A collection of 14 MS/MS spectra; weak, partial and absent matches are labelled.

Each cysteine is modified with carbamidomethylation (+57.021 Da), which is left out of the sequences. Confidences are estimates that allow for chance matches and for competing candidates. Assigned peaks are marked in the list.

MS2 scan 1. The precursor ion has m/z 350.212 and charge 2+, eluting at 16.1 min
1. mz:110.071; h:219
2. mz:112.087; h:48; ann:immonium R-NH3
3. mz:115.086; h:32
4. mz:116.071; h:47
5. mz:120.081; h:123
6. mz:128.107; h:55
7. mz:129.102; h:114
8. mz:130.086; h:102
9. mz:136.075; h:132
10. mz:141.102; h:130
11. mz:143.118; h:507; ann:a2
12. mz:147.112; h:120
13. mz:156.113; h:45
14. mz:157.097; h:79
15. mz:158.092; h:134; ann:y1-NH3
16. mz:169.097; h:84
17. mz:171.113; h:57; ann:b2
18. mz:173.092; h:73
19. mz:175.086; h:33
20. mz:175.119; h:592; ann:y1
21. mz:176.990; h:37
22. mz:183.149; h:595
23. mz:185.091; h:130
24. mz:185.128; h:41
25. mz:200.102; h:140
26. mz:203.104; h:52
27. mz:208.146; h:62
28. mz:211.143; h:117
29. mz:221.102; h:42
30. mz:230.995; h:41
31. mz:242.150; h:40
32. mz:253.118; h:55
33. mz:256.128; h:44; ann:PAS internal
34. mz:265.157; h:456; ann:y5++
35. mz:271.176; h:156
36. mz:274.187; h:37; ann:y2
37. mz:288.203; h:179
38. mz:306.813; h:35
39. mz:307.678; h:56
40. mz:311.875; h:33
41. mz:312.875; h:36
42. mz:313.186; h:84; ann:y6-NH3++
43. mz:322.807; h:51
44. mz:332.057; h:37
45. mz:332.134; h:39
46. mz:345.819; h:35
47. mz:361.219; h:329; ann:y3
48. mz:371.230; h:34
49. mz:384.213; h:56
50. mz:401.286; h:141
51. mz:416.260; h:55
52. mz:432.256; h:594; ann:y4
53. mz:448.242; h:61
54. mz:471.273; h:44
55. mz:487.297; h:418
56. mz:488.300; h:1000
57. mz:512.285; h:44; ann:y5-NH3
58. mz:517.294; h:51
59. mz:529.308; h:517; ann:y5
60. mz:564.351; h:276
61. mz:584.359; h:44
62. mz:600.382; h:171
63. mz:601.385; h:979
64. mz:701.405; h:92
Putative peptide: GLPASVR, probability 80%

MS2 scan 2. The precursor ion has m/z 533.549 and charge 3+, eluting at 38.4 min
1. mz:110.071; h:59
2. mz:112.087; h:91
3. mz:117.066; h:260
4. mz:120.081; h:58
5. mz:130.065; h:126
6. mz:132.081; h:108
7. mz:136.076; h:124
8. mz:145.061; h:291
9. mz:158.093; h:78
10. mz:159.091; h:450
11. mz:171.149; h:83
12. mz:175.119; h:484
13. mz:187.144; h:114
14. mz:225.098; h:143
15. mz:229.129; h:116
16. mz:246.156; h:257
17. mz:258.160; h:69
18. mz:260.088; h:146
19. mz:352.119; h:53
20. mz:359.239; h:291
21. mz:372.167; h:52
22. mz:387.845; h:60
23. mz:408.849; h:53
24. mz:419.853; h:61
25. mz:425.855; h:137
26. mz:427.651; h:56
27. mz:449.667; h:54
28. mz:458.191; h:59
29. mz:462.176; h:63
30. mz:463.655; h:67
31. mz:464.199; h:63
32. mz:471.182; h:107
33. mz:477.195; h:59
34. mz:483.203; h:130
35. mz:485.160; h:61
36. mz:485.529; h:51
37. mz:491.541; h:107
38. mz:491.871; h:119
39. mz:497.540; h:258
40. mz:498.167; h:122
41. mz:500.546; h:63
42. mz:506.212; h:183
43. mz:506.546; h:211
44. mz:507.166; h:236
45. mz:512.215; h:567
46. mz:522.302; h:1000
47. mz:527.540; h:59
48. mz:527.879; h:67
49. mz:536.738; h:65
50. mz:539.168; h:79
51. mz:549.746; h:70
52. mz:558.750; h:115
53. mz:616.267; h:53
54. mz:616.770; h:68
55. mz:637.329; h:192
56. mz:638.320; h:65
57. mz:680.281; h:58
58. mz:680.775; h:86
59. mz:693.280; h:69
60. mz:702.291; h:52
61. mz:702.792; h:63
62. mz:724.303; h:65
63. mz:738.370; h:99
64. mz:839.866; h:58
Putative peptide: no reliable match

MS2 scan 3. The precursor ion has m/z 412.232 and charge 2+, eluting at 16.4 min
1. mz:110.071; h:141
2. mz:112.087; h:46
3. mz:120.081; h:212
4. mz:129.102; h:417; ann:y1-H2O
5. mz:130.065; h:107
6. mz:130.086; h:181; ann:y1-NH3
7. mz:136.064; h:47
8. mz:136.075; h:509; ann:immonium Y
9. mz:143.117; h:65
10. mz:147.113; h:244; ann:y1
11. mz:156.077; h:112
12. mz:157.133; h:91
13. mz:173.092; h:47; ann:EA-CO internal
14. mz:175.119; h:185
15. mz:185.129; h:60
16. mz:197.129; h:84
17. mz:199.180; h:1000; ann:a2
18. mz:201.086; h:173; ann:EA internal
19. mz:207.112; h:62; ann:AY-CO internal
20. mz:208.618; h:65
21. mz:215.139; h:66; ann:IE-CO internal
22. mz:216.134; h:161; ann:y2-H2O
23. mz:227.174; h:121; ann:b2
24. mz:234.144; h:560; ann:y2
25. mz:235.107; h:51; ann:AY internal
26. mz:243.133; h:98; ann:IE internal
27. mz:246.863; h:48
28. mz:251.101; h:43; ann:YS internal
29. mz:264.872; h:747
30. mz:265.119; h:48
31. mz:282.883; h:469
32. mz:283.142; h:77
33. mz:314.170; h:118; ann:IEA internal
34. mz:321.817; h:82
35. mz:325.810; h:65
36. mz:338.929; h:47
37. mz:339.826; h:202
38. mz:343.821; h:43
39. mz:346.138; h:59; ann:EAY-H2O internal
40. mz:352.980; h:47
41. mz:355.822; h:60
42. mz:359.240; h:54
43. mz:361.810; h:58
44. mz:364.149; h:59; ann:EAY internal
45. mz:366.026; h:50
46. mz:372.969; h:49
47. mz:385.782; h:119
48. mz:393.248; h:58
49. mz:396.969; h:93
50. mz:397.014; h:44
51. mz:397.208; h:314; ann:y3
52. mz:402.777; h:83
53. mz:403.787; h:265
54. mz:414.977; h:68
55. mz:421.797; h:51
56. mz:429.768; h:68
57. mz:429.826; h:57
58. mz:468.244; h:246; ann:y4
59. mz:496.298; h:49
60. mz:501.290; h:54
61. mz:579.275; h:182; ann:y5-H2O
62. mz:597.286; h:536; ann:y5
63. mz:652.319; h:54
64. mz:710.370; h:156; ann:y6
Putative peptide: LIEAYSK, probability 95%

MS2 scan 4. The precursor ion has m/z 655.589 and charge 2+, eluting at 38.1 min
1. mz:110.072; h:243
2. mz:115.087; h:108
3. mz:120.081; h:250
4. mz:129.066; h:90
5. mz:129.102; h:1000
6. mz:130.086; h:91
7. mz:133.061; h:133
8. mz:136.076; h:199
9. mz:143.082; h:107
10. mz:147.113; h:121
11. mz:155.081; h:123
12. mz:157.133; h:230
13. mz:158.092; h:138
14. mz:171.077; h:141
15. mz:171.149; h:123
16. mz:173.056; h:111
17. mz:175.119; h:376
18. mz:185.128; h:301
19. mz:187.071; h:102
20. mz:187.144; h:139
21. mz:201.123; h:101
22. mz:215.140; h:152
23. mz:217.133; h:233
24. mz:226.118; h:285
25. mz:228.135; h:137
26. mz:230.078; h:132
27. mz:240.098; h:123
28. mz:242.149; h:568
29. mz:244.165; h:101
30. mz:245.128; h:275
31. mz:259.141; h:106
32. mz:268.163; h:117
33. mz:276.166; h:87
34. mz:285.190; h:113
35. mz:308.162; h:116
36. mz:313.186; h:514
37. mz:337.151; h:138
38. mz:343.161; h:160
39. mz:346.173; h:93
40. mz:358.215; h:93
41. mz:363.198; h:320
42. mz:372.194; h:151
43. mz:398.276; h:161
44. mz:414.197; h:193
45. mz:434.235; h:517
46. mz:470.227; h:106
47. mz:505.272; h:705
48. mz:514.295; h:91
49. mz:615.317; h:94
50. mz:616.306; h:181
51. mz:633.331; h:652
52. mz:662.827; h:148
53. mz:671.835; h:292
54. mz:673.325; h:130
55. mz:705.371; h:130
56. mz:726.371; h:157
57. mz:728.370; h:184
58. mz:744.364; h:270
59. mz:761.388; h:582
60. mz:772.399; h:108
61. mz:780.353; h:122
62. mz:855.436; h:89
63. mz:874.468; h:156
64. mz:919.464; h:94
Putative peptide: unidentified

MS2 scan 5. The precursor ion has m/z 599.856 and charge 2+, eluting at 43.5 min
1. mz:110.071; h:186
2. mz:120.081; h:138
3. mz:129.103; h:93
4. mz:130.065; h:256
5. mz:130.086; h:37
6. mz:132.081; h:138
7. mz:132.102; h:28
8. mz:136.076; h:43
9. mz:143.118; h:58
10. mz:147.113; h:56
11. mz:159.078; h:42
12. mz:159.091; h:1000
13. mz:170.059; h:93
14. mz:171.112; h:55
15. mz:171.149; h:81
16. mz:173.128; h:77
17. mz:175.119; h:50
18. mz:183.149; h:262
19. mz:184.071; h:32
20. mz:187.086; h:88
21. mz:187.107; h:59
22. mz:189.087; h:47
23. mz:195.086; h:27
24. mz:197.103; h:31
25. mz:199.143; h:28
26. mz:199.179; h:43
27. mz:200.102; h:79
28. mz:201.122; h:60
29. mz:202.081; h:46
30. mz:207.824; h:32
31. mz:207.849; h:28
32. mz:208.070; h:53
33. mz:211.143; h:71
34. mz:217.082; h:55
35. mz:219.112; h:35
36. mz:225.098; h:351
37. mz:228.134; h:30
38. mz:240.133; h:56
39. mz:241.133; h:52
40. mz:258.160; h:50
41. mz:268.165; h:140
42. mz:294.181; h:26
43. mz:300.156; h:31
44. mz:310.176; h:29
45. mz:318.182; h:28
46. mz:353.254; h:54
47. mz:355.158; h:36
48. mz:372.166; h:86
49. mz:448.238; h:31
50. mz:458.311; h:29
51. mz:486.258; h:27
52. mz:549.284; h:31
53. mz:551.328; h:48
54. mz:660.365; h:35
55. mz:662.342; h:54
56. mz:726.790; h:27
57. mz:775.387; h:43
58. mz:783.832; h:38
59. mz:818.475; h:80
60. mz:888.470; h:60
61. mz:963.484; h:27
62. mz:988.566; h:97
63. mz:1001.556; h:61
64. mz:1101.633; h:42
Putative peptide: no peptide assigned

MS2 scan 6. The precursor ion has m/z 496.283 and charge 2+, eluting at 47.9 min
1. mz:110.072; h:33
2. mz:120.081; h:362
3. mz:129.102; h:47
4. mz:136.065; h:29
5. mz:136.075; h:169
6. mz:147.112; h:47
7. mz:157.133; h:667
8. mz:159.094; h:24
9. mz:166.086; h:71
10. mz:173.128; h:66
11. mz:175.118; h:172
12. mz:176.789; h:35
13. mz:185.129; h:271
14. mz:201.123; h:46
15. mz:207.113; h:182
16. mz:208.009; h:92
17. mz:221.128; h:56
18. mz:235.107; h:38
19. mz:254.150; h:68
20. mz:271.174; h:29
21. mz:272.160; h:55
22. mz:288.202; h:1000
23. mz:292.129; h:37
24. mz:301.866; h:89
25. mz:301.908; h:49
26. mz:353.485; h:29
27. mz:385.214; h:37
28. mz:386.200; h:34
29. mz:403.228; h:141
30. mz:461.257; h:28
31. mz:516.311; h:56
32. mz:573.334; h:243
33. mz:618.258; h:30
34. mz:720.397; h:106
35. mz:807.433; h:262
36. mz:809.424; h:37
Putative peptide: no peptide assigned

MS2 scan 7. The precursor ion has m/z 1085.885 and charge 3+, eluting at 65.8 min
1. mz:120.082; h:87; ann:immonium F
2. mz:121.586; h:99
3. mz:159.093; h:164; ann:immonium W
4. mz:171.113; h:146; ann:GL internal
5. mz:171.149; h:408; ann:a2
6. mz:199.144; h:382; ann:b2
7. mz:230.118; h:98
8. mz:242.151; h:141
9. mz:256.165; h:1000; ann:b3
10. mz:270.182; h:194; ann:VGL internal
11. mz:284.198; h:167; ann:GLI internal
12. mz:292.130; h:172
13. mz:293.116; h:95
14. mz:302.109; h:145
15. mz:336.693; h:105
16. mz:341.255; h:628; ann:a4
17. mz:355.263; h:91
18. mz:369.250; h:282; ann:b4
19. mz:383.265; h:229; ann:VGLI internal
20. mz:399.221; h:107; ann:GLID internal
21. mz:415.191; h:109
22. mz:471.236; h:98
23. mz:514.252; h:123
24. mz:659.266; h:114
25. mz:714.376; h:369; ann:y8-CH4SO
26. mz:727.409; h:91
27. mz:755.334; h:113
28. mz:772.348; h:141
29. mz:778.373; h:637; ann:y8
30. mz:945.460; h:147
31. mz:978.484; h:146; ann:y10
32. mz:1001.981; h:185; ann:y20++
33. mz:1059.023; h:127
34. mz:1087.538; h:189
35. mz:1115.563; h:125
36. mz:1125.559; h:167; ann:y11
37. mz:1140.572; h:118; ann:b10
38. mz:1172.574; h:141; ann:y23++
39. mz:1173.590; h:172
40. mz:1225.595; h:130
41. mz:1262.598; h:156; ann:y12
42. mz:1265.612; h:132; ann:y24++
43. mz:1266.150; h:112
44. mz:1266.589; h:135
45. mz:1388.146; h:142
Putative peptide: VVGLIDEWDLLNAVQADAAHFSLPAGSAM[Oxidation]TK, probability 90%

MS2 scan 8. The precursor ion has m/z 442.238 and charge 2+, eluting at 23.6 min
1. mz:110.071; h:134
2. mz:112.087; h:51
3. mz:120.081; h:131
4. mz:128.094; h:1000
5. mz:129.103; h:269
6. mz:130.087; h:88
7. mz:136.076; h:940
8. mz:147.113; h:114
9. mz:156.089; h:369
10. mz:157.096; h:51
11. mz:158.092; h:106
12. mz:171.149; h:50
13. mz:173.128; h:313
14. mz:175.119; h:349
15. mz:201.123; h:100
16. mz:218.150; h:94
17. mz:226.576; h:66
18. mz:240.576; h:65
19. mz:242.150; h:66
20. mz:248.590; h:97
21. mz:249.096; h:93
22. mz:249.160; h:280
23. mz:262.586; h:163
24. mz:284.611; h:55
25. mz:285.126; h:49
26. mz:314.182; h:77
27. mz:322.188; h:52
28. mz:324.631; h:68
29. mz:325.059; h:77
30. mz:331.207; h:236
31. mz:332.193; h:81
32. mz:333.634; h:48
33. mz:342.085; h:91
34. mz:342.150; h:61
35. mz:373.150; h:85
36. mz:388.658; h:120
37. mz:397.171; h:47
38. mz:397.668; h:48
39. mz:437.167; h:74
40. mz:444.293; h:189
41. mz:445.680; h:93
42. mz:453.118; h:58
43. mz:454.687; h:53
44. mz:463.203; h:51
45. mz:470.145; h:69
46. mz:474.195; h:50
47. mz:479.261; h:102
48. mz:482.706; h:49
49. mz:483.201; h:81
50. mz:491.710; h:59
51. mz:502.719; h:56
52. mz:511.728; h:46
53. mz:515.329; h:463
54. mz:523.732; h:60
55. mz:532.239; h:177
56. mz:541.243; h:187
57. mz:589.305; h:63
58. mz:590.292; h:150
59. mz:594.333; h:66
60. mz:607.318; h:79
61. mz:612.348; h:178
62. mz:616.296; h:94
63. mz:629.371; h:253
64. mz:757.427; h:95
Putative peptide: no peptide assigned

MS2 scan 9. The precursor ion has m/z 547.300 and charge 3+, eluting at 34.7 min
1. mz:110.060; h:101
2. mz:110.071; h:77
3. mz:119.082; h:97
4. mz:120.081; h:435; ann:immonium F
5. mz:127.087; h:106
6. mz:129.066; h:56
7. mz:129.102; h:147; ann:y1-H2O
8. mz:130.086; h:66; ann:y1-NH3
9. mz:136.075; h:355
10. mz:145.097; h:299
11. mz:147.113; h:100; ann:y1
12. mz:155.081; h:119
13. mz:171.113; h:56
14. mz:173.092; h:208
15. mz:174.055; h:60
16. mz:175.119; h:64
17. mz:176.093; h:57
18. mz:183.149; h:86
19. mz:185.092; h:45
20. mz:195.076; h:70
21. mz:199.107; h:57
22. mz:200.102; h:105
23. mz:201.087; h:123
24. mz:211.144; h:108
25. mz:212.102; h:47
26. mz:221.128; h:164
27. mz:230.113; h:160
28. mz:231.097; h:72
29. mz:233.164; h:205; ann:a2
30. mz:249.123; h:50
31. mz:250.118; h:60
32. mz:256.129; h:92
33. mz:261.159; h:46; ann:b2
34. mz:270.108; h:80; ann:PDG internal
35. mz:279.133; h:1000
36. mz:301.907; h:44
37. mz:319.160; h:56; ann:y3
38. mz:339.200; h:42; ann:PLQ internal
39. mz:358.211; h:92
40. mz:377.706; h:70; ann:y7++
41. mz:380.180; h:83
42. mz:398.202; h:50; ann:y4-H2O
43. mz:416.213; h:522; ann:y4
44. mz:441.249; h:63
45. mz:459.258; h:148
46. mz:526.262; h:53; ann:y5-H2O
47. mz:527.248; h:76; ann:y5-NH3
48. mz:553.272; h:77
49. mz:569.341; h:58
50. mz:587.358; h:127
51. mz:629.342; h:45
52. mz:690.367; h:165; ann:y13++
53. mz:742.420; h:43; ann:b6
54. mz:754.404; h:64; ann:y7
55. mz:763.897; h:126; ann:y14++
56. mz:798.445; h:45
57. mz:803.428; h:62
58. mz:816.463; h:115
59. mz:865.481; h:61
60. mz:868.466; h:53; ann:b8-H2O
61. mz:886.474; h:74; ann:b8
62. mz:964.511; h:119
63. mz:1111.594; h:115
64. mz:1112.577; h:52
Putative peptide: IFLRPDGSPLQPGDK, probability 98%

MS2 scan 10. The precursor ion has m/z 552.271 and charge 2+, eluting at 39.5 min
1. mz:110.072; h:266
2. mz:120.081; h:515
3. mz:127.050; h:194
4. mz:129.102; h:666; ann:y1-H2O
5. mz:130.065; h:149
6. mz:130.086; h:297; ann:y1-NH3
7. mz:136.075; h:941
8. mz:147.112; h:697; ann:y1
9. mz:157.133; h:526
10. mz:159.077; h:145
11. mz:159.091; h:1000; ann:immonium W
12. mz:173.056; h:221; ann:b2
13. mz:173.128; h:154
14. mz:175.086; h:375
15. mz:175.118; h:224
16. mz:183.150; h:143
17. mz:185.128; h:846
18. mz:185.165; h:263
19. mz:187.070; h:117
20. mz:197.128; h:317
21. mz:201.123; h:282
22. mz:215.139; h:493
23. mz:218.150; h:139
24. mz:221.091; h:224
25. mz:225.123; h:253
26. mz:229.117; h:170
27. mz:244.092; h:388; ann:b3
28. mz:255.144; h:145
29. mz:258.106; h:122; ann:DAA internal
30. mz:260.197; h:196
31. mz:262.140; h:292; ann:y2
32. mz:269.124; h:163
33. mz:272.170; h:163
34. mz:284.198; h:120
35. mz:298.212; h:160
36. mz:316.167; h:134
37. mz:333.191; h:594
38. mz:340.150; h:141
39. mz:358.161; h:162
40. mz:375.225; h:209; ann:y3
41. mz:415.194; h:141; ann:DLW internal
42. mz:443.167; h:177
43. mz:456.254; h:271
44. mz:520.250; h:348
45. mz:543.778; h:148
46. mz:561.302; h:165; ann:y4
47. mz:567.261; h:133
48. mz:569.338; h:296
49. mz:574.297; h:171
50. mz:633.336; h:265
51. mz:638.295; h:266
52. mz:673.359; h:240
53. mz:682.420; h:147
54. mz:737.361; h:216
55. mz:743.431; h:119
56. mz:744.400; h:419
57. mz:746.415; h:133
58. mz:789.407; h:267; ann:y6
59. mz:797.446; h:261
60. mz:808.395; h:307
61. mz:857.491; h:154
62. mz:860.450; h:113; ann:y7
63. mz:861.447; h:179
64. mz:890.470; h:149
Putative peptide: GDAADLWLDK, probability 95%

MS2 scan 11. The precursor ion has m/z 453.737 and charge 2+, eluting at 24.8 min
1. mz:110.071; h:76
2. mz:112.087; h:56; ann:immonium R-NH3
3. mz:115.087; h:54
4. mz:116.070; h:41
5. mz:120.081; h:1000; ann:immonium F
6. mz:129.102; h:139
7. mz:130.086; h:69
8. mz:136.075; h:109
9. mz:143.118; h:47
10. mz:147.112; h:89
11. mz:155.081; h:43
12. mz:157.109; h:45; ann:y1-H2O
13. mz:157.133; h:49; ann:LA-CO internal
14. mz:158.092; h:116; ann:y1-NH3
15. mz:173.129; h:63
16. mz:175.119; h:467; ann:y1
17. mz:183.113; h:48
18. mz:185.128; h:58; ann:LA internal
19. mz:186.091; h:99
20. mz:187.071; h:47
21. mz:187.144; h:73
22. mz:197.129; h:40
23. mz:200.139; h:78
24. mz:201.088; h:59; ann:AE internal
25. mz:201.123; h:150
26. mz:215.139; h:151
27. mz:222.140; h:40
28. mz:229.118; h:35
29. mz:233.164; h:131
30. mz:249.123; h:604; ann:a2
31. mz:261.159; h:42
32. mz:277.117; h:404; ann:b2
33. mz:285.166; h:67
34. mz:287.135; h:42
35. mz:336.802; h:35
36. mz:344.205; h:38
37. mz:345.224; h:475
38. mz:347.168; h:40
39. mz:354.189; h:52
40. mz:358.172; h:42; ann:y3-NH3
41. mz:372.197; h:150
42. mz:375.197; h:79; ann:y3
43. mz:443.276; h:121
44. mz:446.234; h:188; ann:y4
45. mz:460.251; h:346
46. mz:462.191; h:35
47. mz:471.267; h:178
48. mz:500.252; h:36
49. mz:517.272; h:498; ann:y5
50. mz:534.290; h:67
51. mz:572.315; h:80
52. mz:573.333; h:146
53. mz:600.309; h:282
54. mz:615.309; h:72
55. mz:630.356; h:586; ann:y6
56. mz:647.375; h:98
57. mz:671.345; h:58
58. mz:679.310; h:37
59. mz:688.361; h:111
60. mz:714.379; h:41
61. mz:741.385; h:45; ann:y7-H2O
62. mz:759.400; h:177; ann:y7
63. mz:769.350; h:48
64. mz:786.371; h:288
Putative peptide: FELAAEAR, probability 98%

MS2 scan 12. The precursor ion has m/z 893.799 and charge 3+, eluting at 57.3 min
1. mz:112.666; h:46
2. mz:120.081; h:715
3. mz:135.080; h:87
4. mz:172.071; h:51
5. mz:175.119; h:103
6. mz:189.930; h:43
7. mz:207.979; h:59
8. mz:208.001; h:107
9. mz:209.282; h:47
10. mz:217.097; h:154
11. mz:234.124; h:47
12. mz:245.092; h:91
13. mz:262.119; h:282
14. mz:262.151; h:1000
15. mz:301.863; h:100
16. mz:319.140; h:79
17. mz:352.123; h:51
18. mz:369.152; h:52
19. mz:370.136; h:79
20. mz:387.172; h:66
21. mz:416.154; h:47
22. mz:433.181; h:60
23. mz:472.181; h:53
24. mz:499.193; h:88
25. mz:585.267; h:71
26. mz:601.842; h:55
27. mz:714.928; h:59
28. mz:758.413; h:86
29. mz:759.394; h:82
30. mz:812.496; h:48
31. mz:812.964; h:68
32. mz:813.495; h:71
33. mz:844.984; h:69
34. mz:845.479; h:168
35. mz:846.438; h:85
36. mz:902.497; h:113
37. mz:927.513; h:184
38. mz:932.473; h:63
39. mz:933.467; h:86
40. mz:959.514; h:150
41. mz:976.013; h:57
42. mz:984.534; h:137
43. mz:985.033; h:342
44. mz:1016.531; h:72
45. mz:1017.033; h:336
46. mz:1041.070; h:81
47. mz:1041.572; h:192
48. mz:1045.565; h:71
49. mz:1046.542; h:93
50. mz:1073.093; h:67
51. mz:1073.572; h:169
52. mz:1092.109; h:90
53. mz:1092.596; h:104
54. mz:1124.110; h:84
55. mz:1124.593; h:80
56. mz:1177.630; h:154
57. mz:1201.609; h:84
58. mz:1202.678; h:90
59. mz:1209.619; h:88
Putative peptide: no peptide assigned

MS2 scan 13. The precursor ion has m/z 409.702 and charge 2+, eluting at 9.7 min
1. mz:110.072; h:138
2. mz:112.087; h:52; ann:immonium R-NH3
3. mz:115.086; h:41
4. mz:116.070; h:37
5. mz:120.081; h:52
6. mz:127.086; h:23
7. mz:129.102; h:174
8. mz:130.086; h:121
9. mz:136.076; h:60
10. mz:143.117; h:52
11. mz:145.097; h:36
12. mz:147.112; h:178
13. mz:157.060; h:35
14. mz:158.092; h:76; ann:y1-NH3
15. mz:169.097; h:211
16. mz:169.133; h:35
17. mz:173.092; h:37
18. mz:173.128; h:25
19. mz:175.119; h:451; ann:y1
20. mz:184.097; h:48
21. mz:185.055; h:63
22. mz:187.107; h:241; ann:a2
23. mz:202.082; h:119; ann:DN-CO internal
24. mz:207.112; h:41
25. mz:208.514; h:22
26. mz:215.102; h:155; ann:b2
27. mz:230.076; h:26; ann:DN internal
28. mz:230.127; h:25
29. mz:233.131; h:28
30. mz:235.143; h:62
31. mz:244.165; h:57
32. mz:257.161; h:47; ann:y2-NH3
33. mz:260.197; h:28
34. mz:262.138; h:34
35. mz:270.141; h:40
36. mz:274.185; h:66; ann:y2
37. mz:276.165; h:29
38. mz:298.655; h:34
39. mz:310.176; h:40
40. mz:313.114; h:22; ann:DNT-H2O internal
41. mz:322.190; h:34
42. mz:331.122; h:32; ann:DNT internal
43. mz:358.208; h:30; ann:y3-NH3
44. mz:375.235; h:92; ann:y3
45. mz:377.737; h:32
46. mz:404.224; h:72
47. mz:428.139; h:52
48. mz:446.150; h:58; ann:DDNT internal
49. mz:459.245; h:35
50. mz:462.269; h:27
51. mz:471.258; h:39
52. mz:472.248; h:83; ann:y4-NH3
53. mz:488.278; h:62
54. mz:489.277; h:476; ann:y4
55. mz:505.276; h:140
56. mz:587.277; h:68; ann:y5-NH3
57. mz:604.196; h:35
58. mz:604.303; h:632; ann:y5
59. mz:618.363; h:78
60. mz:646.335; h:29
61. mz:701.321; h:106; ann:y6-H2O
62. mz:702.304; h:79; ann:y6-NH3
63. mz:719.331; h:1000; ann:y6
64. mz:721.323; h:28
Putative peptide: VDDNTVR, probability 90%

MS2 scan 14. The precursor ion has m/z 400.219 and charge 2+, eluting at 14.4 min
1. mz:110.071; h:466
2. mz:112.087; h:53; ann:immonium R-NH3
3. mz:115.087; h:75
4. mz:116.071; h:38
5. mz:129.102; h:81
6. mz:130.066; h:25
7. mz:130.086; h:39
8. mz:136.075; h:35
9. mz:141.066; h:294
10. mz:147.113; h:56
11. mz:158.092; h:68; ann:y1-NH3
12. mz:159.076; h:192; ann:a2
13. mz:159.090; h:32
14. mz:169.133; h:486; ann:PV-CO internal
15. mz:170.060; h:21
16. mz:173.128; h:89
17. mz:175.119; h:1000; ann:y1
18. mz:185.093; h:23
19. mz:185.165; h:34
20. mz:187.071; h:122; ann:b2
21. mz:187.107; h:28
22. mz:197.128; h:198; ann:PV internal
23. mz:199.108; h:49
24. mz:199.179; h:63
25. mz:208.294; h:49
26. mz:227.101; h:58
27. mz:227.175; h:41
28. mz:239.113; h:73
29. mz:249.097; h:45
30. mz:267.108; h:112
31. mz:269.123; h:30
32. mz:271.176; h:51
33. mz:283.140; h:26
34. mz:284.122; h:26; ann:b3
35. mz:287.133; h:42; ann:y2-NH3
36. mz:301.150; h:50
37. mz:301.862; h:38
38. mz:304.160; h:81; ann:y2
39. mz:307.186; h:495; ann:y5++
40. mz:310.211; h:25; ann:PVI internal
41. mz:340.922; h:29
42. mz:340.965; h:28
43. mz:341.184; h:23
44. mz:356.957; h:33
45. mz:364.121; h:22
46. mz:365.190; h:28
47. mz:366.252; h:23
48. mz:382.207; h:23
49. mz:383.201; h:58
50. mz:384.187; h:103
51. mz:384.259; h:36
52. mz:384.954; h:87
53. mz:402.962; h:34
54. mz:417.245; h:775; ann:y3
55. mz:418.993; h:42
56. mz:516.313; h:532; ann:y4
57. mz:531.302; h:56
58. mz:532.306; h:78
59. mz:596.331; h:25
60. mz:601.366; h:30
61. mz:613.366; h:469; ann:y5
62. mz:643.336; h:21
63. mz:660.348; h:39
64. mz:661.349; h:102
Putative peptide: ADPVIER, probability 80%

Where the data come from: Protein digestion was performed with trypsin. Data were collected with HCD fragmentation on Q Exactive.